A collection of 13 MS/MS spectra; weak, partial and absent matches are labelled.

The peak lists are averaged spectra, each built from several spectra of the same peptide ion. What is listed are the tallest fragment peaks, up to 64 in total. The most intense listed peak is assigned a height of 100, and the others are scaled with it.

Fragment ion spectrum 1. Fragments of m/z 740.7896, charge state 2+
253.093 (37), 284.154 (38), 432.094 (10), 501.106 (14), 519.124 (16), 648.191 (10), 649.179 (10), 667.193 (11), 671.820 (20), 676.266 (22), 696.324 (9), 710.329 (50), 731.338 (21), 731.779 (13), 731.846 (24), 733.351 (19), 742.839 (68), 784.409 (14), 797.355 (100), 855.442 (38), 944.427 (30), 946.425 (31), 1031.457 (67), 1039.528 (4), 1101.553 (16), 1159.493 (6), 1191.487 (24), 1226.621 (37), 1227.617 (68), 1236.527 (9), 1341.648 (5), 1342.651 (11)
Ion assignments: y7 (797.355) | y9 (1031.457) | y6 (710.329) | y8 (944.427) | y10 (1191.487) | y11++ (676.266) | b4-H2O (519.124) | precursor-H2O++ (731.779) | b3-H2O (432.094)
Candidate: EC[Carbamidomethyl]C[Carbamidomethyl]SFSN[Deamidated]GEYVK
Match confidence: 99%
Elemental formula: C61H89N15O24S2; Matched intensity: 39%

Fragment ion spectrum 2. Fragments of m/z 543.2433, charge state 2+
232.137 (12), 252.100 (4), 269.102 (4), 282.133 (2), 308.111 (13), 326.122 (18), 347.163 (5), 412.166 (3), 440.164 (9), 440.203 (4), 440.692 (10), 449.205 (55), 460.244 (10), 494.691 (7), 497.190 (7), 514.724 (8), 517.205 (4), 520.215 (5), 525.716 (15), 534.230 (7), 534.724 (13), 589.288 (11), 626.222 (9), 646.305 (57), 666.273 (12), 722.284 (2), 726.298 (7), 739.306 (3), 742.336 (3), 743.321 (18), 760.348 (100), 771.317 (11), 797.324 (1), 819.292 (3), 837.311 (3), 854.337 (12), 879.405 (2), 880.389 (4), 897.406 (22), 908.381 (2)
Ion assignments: y7 (760.348) | y6 (646.305) | y8++ (449.205) | y8 (897.406) | y7-NH3 (743.321) | b3 (326.122) | precursor-NH3++ (534.724) | b3-H2O (308.111) | b8 (854.337) | y2 (232.137) | y5 (589.288) | y4 (460.244) | y8-NH3++ (440.692) | b4 (440.164) | b6 (626.222) | y9++ (514.724) | precursor-H2O++ (534.230) | b5 (497.190) | y3 (347.163) | HN internal (252.100) | y8-NH3 (880.389) | MH internal (269.102) | y8-H2O++ (440.203) | b8-NH3 (837.311) | y7-H2O (742.336) | b7 (739.306) | a4 (412.166) | y8-H2O (879.405) | b7-NH3 (722.284)
Candidate: GMHNGELDGR
Match confidence: 99%
Elemental formula: C42H68N16O16S; Matched intensity: 86%

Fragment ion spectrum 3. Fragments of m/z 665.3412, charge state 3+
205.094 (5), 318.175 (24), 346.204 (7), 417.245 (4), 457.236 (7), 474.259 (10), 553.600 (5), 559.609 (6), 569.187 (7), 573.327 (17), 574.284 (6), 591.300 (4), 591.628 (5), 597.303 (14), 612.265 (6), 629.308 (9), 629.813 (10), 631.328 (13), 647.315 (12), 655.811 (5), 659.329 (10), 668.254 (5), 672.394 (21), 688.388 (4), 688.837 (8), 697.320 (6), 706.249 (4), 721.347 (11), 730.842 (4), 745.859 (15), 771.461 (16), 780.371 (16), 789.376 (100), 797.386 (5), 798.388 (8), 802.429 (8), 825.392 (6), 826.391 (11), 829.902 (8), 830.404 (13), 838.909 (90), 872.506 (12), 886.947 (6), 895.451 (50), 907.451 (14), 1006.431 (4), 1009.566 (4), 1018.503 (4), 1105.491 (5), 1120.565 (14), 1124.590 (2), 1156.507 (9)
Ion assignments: y14++ (789.376) | y15++ (838.909) | y16++ (895.451) | b3 (318.175) | y6 (672.394) | y5 (573.327) | y14-H2O++ (780.371) | y7 (771.461) | y13++ (745.859) | y16+++ (597.303) | y11++ (631.328) | y15-H2O++ M+1 (830.404) | y8 (872.506) | y4 (474.259) | precursor-H2O+++ (659.329) | y12++ (688.837) | y15-H2O++ (829.902) | y3 (346.204) | y4-NH3 (457.236) | y15+++ (559.609) | b11++ (612.265) | b2 (205.094) | b4 (417.245) | y9 (1009.566) | y10 (1124.590)
Candidate: GFLVSNDHDHTVVVQQAK
Match confidence: 99%
Elemental formula: C87H136N26O28; Matched intensity: 72%

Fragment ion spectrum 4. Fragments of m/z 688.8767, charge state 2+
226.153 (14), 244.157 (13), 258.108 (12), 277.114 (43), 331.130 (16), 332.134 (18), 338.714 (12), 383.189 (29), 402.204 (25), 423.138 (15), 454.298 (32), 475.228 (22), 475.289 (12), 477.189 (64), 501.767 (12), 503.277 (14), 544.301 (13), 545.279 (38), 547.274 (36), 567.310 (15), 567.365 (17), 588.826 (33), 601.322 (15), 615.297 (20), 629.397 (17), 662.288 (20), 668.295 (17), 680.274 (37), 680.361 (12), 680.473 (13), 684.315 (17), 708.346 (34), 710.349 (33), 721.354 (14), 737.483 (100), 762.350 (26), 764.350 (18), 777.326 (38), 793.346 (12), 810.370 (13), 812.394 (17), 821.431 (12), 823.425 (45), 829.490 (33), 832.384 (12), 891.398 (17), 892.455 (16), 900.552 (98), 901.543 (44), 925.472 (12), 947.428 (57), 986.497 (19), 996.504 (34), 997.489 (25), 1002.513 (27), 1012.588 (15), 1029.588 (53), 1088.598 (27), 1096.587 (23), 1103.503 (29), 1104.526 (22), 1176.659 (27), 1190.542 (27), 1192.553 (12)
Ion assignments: y7 (737.483) | y8 (900.552) | b4 (477.189) | y9 (1029.588) | y8 M+1 (901.543) | y10++ (588.826) | y4 (454.298) | y10 (1176.659) | b9-H2O (1002.513) | y5 (567.365) | y9-NH3 (1012.588) | y2-H2O (226.153) | y2 (244.157) | b7 (810.370) | y6 (680.473) | precursor-NH3++ (680.361)
Candidate: EAFEYGLLPIPK
Match confidence: 99%
Elemental formula: C67H101N13O18; Matched intensity: 35%

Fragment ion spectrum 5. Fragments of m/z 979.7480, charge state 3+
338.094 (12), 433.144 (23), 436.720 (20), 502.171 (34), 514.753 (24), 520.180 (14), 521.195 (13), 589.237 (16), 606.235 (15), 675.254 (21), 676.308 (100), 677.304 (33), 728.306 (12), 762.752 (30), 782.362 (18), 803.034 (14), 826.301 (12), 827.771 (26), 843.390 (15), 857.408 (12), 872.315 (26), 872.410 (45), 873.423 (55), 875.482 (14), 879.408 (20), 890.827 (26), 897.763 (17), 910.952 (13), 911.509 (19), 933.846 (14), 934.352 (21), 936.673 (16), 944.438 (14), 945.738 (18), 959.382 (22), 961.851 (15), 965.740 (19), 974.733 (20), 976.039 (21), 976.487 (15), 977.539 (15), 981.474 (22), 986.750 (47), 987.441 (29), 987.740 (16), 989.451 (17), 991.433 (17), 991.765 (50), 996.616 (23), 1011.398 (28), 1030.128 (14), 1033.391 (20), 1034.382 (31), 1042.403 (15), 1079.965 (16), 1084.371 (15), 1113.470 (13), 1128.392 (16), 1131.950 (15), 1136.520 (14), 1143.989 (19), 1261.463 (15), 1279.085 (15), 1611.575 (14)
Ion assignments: y6 (676.308) | y8 (872.410) | b5-H2O (502.171) | y6 M+1 (677.304) | b4 (433.144) | y8++ (436.720) | b11-H2O (1128.392) | b5 (520.180)
Candidate: ESESSPNDDNAWDGFQSAQPVPSSEEK
Match confidence: 60%

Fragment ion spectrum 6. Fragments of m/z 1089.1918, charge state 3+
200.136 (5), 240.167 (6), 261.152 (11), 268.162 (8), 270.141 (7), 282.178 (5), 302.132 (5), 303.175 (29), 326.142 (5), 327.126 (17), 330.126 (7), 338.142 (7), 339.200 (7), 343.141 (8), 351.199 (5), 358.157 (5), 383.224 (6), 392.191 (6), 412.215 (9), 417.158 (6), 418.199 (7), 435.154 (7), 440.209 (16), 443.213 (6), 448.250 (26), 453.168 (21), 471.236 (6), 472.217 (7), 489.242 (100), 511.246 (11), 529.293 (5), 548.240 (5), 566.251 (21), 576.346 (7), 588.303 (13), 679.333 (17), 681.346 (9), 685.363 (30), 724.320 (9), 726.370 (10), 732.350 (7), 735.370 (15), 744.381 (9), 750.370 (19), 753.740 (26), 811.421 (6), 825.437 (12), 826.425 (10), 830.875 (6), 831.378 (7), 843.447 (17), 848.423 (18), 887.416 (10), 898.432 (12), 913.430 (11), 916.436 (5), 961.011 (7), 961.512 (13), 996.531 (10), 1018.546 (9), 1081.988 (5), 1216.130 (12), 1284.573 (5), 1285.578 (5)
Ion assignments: y4 (489.242) | y6 (685.363) | b4 (453.168) | b5 (566.251) | b7 (750.370) | y7 (848.423) | b6 (679.333) | y8 (961.512) | y2 (261.152) | b8 (913.430) | PMN internal (343.141) | b4-H2O (435.154) | b3 (338.142) | y4-NH3 (472.217) | y4-H2O (471.236) | y3 (392.191) | DTAE internal (417.158) | y23-NH3++ (1285.578) | TAE internal (302.132) | b5-H2O (548.240)
Candidate: EAHDIIAYSFDQ[Deamidated]GVN[Deamidated]ILDTAEIYPVPMNK
Match confidence: 90%
Elemental formula: C147H221N33O49S; Matched intensity: 43%

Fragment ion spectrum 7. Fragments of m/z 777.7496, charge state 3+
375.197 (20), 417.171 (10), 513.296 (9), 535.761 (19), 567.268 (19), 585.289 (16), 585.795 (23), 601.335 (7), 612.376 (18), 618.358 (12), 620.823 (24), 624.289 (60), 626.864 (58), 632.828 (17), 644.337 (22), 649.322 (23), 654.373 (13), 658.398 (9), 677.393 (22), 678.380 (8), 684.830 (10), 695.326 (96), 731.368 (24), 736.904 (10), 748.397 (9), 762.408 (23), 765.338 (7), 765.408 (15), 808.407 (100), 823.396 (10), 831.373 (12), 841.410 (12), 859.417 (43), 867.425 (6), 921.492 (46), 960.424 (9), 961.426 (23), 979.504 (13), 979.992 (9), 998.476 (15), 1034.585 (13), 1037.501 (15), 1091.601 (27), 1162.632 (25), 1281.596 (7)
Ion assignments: y8 (808.407) | y7 (695.326) | y6 (624.289) | y9 (921.492) | b8 (859.417) | y11 (1091.601) | y12 (1162.632) | b7 (731.368) | b6 (644.337) | b3 (375.197) | y5 (567.268) | y10 (1034.585) | b8-H2O (841.410) | y15++ (736.904)
Candidate: FINPATSQPNVAGLILAGSADFK
Match confidence: 99%
Elemental formula: C106H167N27O32; Matched intensity: 52%

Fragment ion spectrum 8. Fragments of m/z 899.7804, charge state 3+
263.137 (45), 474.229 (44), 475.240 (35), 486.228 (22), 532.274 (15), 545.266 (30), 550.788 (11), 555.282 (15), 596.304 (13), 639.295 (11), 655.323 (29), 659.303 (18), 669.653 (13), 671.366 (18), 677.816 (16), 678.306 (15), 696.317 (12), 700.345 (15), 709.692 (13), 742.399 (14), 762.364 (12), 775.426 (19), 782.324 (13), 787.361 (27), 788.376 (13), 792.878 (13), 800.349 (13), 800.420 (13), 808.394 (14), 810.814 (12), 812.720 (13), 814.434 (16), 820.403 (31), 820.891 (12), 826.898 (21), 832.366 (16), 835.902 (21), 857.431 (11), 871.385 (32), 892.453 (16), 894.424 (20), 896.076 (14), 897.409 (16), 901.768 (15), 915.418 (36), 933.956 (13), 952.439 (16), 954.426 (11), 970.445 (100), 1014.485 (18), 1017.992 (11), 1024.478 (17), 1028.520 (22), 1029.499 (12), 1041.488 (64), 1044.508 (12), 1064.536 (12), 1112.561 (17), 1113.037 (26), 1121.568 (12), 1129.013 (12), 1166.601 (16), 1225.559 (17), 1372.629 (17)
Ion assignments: b11 (970.445) | b12 (1041.488) | y2 (263.137) | y4 (474.229) | y8 (915.418) | b10 (871.385) | y5 (545.266) | y7 (787.361) | y9 (1028.520) | y6 (659.303) | b12-NH3 (1024.478) | b15 (1372.629) | b14 (1225.559) | b11-H2O (952.439) | b9 (800.349) | b9-H2O (782.324) | y7 M+1 (788.376)
Candidate: GGPNTSGTQAVAPSFPSLIQQNAPNPF
Match confidence: 99%
Elemental formula: C119H181N33O39; Matched intensity: 41%

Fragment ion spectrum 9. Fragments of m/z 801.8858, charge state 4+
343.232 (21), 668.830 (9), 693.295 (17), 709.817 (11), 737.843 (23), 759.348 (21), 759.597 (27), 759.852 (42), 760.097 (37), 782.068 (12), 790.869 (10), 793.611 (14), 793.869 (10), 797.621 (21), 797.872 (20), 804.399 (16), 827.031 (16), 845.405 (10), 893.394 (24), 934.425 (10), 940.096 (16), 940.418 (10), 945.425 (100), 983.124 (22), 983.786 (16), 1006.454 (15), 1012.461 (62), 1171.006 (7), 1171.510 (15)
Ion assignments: y26+++ (945.425) | y28++++ M+2 (759.852) | y28++++ M+3 (760.097) | y28++++ M+1 (759.597) | y24+++ (893.394) | y27+++ (983.124) | precursor-NH3++++ (797.621) | y28++++ (759.348) | precursor-NH3++++ M+1 (797.872) | y21++ M+1 (1171.510) | y7-H2O (845.405) | y21++ (1171.006)
Candidate: GLSIGVTVHHAAC[Carbamidomethyl]DGSGSTHFLHTWAVAC[Carbamidomethyl]R
Match confidence: 60%

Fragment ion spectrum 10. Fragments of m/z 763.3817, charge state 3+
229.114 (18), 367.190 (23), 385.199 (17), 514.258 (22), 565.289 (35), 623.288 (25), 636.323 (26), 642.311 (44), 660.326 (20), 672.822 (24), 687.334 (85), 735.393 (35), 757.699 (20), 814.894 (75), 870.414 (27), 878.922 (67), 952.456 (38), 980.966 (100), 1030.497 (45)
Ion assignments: y18++ (980.966) | y19+++ (687.334) | y15++ (814.894) | y16++ (878.922) | y19++ (1030.497) | y6 (642.311) | y17++ (952.456) | y16-NH3++ (870.414) | y11++ (623.288) | y12++ (672.822) | b4-H2O (367.190) | b5-H2O (514.258) | b6 (660.326) | precursor-NH3+++ (757.699) | b2 (229.114) | b4 (385.199)
Candidate: EVVGFQGNLVWDSSKPDGTPR
Match confidence: 90%
Elemental formula: C101H154N28O33; Matched intensity: 87%

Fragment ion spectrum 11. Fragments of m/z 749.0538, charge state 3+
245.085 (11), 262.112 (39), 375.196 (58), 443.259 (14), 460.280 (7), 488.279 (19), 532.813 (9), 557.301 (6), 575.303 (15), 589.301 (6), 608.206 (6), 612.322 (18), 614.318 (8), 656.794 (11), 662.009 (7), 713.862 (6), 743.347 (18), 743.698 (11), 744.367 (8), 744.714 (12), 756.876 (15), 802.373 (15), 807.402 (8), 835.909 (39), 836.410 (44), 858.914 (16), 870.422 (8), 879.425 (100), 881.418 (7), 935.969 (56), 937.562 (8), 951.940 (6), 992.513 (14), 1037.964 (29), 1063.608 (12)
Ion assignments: y18++ (879.425) | b3 (375.196) | y19++ (935.969) | y17++ M+1 (836.410) | y17++ (835.909) | b2 (262.112) | b4 (488.279) | y12++ (612.322) | b5 (575.303) | y15++ (756.876) | y20++ (992.513) | y11 (1063.608) | b2-NH3 (245.085) | b6-H2O (614.318) | y18-H2O++ (870.422) | y16++ (807.402) | a4 (460.280) | y20+++ (662.009) | b5-H2O (557.301)
Candidate: FNIISGTSMAC[Carbamidomethyl]PHASGVAALLK
Match confidence: 90%
Elemental formula: C98H161N27O29S2; Matched intensity: 73%

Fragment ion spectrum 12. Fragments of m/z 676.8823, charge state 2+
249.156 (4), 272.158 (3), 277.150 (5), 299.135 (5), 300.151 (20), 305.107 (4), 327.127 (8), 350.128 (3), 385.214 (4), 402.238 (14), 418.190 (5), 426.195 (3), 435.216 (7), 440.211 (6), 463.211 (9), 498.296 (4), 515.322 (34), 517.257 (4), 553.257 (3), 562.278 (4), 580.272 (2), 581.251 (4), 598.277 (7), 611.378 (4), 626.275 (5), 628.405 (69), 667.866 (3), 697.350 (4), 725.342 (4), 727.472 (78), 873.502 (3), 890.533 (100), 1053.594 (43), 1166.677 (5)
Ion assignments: y7 (890.533) | y6 (727.472) | y5 (628.405) | y8 (1053.594) | y4 (515.322) | b3 (300.151) | y3 (402.238) | b4 (463.211) | YY internal (327.127) | a5 (598.277) | a4 (435.216) | LYY internal (440.211) | y9 (1166.677) | LY internal (277.150) | b5 (626.275) | YY-CO internal (299.135) | y5-NH3 (611.378) | y4-NH3 (498.296) | LY-CO internal (249.156) | a6 (697.350) | y3-NH3 (385.214) | b6 (725.342) | YYV internal (426.195) | a3 (272.158) | precursor-H2O++ (667.866) | y7-NH3 (873.502)
Candidate: GELYYVLLNLR
Match confidence: 99%
Elemental formula: C64H101N15O17; Matched intensity: 94%

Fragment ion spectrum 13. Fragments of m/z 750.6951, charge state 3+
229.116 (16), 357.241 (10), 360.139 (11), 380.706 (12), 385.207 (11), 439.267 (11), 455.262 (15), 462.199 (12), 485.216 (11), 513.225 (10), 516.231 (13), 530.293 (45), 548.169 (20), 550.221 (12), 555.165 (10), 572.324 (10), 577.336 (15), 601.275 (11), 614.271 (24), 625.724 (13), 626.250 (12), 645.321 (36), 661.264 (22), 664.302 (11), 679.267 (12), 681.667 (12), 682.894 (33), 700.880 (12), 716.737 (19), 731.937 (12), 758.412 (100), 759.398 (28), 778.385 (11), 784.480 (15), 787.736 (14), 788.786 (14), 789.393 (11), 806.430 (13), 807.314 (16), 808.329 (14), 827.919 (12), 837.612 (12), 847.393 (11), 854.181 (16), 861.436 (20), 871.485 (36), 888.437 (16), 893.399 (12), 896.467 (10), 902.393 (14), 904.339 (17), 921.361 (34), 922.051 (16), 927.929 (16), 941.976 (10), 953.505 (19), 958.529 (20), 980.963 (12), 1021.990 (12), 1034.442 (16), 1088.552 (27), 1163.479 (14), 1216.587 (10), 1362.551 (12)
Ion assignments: y7 (758.412) | y5 (530.293) | y8 (871.485) | y6 (645.321) | b8 (921.361) | b5-H2O (661.264) | y9 (958.529) | b4-H2O (548.169) | b8-NH3 (904.339) | b7 (807.314) | b9 (1034.442) | y4-H2O (455.262) | b7 M+1 (808.329) | b10 (1163.479) | b5 (679.267) | b12-NH3 (1362.551) | y18++ (980.963) | C[Carbamidomethyl]EFI internal (550.221) | y3-NH3 (385.207) | y11 (1216.587)
Candidate: EC[Carbamidomethyl]EFIGANLEESILDGANLR
Match confidence: 99%
Elemental formula: C95H152N26O35S; Matched intensity: 43%

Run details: Origin (species): Zea mays. Fragmentation was done with CID.